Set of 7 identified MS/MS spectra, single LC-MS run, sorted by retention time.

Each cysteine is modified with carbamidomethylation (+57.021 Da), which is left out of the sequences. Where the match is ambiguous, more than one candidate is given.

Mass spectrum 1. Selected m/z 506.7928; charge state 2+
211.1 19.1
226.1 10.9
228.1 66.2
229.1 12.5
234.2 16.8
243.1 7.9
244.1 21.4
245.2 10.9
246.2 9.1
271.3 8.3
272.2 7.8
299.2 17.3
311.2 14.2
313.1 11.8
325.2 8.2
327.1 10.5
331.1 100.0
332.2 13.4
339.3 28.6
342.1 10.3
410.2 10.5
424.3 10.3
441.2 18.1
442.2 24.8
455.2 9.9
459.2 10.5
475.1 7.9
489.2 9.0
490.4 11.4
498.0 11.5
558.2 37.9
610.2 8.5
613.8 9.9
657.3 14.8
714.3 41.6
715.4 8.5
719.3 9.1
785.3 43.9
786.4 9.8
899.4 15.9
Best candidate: LNAGVVQPSK
Confidence: 0.99
Modified residues: none
Bond coverage: 8 of 9
Stretches of unproven order: S9-K10
Annotated peaks: y2 234.2 | y3 331.1 | y4 459.2 | y5 558.2 | y6 657.3 | y7 714.3 | y8 785.3 | y9 899.4 | b2 228.1 | b3 299.2 | b5 455.2 | y3-H2O 313.1 | b2-NH3 211.1 | y4-H2O or y9-H2O²⁺ 441.2 | p-H2O²⁺ 498.0 | y7 M+1 715.4 | y8 M+1 786.4

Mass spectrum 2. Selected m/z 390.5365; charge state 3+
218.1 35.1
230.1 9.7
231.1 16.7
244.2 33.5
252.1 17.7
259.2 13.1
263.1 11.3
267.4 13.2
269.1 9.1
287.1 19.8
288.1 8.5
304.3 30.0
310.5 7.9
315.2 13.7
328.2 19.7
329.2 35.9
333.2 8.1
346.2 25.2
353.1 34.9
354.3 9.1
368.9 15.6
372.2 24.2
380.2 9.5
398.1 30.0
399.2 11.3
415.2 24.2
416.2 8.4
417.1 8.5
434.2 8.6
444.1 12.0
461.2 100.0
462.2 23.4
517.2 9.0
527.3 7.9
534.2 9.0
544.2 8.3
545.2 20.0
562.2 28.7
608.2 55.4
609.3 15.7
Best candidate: KTGQFFDQAK
Confidence: 0.99
Modified residues: none
Bond coverage: 6 of 9
Stretches of unproven order: K1-T2, D7-Q8, A9-K10
Annotated peaks: y2 218.1 | y4 461.2 | y5 608.2 | b2 230.1 | b3 287.1 | b4 415.2 | b5 562.2 | b3-H2O 269.1 | b4-NH3 398.1 | y3 or b6-H2O²⁺ 346.2 | b4-NH3 M+1 399.2 | b4 M+1 416.2 | y4 M+1 462.2 | y5 M+1 609.3

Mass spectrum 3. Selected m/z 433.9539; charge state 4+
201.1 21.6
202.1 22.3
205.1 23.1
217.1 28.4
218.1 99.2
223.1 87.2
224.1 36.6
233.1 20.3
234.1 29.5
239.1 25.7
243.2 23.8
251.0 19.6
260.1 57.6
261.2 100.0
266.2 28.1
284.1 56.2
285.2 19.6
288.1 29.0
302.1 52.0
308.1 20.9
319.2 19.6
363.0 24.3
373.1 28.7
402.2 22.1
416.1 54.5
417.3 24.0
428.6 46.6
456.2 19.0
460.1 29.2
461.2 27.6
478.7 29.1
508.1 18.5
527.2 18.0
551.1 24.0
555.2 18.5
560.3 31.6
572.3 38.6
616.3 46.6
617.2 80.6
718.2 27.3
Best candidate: DGEAQLYTHYVGDHK
Confidence: 0.99
Modified residues: none
Bond coverage: 10 of 14
Stretches of unproven order: D1-E3, G12-D13, H14-K15
Annotated peaks: y2 284.1 | y4 456.2 | y5 555.2 | y6 718.2 | y7²⁺ 428.6 | y8²⁺ 478.7 | y9²⁺ 560.3 | y10²⁺ 617.2 | b3 302.1 | b4 373.1 | b9²⁺ 508.1 | y2-H2O 266.2

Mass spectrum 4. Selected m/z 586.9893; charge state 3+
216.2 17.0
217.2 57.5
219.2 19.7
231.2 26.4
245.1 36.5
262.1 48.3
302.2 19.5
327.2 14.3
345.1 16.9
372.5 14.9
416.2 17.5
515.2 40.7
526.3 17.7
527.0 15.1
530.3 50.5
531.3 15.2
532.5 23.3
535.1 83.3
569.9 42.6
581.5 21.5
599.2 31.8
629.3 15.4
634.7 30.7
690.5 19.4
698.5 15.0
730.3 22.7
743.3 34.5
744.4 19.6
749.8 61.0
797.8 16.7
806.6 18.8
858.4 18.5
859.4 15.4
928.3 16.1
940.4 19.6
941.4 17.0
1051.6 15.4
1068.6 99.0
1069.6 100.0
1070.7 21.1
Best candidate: FNTEAKPLDNVNIRK
Confidence: 0.99
Modified residues: none
Bond coverage: 10 of 14
Stretches of unproven order: T3-E4, P7-L8, I13-K15
Annotated peaks: y3 416.2 | y4 530.3 | y5 629.3 | y6 743.3 | y6²⁺ 372.5 | y7 858.4 | y9 1068.6 | y9²⁺ 535.1 | y10²⁺ 599.2 | y11²⁺ 634.7 | y13²⁺ 749.8 | y14²⁺ 806.6 | b2 262.1 | b2-NH3 245.1 | b3-H2O 345.1 | y4 M+1 531.3 | y6 M+1 744.4

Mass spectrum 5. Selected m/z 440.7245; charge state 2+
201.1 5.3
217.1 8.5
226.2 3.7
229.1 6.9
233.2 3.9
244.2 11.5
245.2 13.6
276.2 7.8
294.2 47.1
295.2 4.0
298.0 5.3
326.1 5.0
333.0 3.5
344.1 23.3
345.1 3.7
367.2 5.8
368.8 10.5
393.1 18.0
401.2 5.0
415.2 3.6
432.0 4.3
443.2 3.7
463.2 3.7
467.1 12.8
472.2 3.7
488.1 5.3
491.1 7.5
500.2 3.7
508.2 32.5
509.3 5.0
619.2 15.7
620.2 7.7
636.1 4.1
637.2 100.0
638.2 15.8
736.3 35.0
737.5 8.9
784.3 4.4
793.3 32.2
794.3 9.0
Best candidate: SGVEDVFK
Confidence: 0.99
Modified residues: none
Bond coverage: 6 of 7
Stretches of unproven order: F7-K8
Annotated peaks: y2 294.2 | y3 393.1 | y4 508.2 | y5 637.2 | y6 736.3 | y6²⁺ 368.8 | y7 793.3 | b3 244.2 | b5 488.1 | y2-H2O 276.2 | y4-NH3 491.1 | y5-H2O 619.2 | b3-H2O 226.2 | y4 M+1 509.3 | y5 M+1 638.2 | y6 M+1 737.5 | y7 M+1 794.3

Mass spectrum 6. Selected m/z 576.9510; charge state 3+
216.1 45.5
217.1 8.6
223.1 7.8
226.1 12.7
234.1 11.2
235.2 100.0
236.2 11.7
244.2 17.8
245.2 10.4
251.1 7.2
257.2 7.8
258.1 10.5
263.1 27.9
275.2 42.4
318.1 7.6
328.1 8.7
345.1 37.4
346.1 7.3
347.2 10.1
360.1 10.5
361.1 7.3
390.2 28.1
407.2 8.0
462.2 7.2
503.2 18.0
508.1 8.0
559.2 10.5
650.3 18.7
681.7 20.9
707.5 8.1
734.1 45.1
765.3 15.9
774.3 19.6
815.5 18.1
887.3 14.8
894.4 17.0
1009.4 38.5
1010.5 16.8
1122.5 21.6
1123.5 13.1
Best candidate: VYSQEIDEDFIDKK
Confidence: 0.99
Modified residues: none
Bond coverage: 10 of 13
Stretches of unproven order: S3-E5
Annotated peaks: y2 275.2 | y3 390.2 | y4 503.2 | y5 650.3 | y6 765.3 | y7 894.4 | y8 1009.4 | y9 1122.5 | y12²⁺ 734.1 | y13²⁺ 815.5 | b2 263.1 | y2-H2O 257.2 | y2-NH3 258.1 | a2 235.2 | y8 M+1 1010.5 | y9 M+1 1123.5

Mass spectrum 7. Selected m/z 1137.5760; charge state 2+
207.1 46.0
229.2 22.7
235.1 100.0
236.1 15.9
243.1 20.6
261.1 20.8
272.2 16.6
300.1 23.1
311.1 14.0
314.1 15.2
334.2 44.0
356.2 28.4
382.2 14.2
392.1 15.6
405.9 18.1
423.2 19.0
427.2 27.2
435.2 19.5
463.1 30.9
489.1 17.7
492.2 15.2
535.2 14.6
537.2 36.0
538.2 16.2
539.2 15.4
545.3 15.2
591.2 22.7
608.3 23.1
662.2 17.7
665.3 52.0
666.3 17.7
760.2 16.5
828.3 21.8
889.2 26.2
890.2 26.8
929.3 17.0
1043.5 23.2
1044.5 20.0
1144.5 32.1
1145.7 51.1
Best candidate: AYVEAGANIIQTNTYGANYIK
Confidence: 0.99
Modified residues: none
Bond coverage: 13 of 20
Stretches of unproven order: A1-Y2, A5-G6, N8-Q11, Y19-K21
Annotated peaks: y3 423.2 | y4 537.2 | y5 608.3 | y6 665.3 | y7 828.3 | y8 929.3 | y9 1043.5 | y10 1144.5 | b2 235.1 | b3 334.2 | b4 463.1 | b6 591.2 | b7 662.2 | y2-NH3 243.1 | a2 207.1 | a4 435.2 | y4 M+1 538.2 | y6 M+1 666.3

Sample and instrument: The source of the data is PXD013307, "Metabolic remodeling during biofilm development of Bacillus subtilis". The sample was prepared from Bacillus subtilis subsp. subtilis NCIB 3610 = ATCC 6051 = DSM 10. Protein digestion was performed with trypsin. Fragmentation was carried out by HCD. MS2 resolution: low (0.5 m/z tolerance).